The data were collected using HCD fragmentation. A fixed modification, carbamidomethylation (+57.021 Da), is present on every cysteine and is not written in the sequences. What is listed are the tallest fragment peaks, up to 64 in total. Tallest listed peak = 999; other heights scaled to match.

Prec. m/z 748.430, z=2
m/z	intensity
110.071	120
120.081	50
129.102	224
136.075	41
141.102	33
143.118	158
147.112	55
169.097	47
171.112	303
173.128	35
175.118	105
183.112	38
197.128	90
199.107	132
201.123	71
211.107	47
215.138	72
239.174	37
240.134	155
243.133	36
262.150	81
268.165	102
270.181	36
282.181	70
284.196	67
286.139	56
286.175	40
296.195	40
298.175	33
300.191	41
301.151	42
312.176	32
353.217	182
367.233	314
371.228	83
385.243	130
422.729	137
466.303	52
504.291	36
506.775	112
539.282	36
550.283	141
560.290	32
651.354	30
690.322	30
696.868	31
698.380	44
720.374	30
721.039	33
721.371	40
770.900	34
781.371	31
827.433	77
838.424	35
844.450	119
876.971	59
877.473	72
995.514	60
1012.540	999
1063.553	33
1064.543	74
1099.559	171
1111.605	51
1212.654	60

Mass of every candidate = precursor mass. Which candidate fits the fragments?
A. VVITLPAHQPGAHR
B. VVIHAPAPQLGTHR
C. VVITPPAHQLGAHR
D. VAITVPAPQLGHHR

Candidate D. Ion types: b and y; matched: 2 for A, 2 for B, 2 for C and 11 for D.

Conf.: high
Fragment assignments: 110.071 is imm H | 141.102 is PA-CO internal | 143.118 is a2 | 169.097 is PA internal | 171.112 is b2 | 173.128 is TV-CO internal | 175.118 is y1 | 183.112 is TV-H2O internal | 197.128 is VP internal | 201.123 is TV internal | 215.138 is IT internal | 268.165 is VPA internal | 284.196 is b3 | 286.175 is AIT internal | 298.175 is TVP internal | 312.176 is y2 | 367.233 is b4-H2O | 385.243 is b4 | 422.729 is y7 2+ | 466.303 is b5-H2O | 506.775 is y9 2+ | 844.450 is y7 | 995.514 is y9-NH3 | 1012.540 is y9 | 1111.605 is y10 | 1212.654 is y11